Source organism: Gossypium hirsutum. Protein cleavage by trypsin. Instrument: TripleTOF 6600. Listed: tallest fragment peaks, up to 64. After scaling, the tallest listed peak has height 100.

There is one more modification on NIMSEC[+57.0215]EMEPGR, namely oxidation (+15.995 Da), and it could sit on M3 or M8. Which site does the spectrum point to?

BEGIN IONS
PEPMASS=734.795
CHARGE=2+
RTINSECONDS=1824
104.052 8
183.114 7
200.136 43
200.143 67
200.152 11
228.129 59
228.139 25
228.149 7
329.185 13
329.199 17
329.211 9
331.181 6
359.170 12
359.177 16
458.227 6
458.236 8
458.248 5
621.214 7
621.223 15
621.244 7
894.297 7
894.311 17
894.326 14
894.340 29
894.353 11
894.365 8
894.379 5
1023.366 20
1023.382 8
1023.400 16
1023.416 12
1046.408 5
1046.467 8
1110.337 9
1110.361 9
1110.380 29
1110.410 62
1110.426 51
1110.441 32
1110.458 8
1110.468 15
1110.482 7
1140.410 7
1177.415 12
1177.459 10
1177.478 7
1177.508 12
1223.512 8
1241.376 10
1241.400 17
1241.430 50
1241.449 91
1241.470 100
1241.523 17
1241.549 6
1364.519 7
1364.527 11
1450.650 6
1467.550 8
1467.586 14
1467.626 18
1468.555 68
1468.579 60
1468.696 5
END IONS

Answer: M8 (NIMSEC[+57.0215]EM[+15.9949]EPGR). M8 fits b3 at 359.177, y7 at 894.340 and y9 at 1110.426; the alternative, M3, fails to.

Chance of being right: 0.99
Peak labels:
m/z 104.052: immonium M
m/z 200.136: a2
m/z 228.139: b2
m/z 329.199: y3
m/z 331.181: a3
m/z 359.177: b3
m/z 458.236: y4
m/z 621.223: y10^2
m/z 894.340: y7
m/z 1023.382: y8
m/z 1110.426: y9
m/z 1140.410: b9
m/z 1241.470: y10